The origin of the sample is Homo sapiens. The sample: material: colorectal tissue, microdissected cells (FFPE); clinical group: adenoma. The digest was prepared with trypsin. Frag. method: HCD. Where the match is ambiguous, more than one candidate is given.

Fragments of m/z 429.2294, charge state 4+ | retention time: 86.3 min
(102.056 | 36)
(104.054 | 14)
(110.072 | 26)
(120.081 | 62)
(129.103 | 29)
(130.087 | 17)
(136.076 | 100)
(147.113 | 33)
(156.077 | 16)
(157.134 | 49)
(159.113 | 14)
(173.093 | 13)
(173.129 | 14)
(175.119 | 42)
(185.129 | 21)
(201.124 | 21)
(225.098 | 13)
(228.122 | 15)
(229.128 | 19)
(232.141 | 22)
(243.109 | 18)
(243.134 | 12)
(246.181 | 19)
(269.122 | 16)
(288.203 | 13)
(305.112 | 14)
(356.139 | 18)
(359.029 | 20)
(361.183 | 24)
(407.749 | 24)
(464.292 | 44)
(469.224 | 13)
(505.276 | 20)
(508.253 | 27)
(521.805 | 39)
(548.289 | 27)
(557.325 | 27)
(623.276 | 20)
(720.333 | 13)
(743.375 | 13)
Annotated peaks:
imm. E	102.056
a2	173.093
y1	175.119
y2	288.203
y6 2+	407.749
y7 2+	464.292
y12 3+	505.276
y8 2+	521.805
y13 3+	548.289
y9 2+	557.325
What it could be:
  AEREN(+0.98)ADIIREQIR, near certain, 98%
Modified residues: deamidation on N5
Monoisotopic mass: 1712.8806 Da
Precursor error: +4.6 ppm
Share of listed intensity explained: 29%
Neutral mass: 1712.888 Da